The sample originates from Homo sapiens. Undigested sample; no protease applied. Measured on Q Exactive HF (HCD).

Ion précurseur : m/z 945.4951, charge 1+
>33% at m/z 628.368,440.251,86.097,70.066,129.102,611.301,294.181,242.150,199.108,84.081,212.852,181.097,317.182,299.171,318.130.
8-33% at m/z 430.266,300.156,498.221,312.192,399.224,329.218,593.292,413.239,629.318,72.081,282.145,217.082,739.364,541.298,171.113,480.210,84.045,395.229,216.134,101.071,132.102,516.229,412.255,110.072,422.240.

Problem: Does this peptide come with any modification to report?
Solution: Modifications to report: none.

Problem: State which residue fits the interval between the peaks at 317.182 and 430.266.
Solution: The spacing of 113.084 matches leucine or isoleucine (L/I), whose residue mass is 113.084.

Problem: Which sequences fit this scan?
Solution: SETPTLQGL (confidence 99%)

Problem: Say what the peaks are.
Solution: 70.07 imm P, 84.05 imm E-18, 86.10 imm L/I, 101.07 imm Q, 132.10 y1, 171.11 y2-18, 181.10 internal-TP-18, 199.11 internal-TP, 217.08 b2, 242.15 internal-LQ, 282.15 internal-TPT-18, 294.18 internal-PTL-18, 299.17 y3-18, 300.16 internal-TPT, 312.19 internal-PTL, 317.18 y3, 318.13 b3, 412.26 y4-18, 413.24 y4-17, 430.27 y4, 440.25 internal-PTLQ, 498.22 b5-18, 516.23 b5, 611.30 b6-18, 628.37 y6, 629.32 b6, 739.36 b7-18

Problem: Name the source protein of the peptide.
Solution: ATP-binding cassette sub-family C member 4 (ABCC4, O15439), residues 423 to 431.

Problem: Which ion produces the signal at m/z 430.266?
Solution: The peak at m/z 430.266 comes from y4, that is, the last 4 residues (LQGL), charge 1+.

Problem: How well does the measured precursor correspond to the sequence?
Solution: With a calculated m/z of 945.4888, the error comes to +6.7 ppm.